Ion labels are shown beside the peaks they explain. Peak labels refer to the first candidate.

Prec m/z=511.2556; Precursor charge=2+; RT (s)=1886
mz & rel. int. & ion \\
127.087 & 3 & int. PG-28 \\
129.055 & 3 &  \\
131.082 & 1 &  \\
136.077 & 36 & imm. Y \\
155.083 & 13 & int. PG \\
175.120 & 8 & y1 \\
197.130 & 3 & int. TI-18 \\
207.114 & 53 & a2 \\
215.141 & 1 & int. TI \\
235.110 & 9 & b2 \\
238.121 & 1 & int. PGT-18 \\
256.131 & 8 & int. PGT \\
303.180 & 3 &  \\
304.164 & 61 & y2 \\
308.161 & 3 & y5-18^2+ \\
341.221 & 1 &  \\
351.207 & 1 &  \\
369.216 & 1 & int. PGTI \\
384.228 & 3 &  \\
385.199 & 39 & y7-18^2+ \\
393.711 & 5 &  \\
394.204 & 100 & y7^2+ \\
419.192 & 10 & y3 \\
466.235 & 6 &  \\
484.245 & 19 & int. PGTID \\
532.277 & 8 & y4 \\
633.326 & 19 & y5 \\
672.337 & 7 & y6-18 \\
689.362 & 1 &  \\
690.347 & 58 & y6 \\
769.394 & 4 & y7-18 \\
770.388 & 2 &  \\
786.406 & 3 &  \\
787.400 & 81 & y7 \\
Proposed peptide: AYPGTIDQ[Deamidated]R
Conf.: very strong
PTMs: deamidation on Q8 | Chemical formula: C44H68N12O16 | Calculated mass: 1020.4876 Da | Intensity explained: 95% | Backbone bonds with an ion: 7 of 8 | Source protein: Ankyrin repeat and SOCS box protein 2 (ASB2, Q96Q27) | Protein positions: 160-168 | Protein's organism: Homo sapiens | Neutral mass: 1020.497 Da

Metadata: The sample comes from Homo sapiens. Enzymatic digestion was performed using trypsin. The peptide ions were fragmented by HCD.